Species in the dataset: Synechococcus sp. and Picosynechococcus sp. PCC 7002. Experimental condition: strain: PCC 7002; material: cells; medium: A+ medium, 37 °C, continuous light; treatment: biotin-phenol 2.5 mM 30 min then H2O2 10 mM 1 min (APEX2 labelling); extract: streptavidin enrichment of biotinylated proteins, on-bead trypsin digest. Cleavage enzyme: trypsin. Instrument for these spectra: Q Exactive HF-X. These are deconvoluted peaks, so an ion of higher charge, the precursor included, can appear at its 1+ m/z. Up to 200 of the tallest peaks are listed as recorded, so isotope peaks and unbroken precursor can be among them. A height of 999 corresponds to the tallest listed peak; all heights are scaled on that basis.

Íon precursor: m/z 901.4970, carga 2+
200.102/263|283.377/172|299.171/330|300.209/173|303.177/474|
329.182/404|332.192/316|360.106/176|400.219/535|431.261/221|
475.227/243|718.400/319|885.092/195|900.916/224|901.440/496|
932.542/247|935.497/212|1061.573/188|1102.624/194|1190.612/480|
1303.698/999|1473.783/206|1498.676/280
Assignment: TVQAVIEETISTVVGQK
Confidence: 99%
Alternatives: none
Molecular formula: C78H136N20O28
Monoisotopic mass: 1800.9833 Da
Mass error: -2.1 ppm
Share of listed intensity explained: 59%
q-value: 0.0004
Labelled peaks: 1303.70: y12 | 400.22: b4 | 1190.61: y11 | 329.18: b3 | 299.17: internal-VQA | 718.40: y7 | 332.19: y3 | 200.10: internal-QA | 932.54: y9 | 431.26: y4 | 1061.57: y10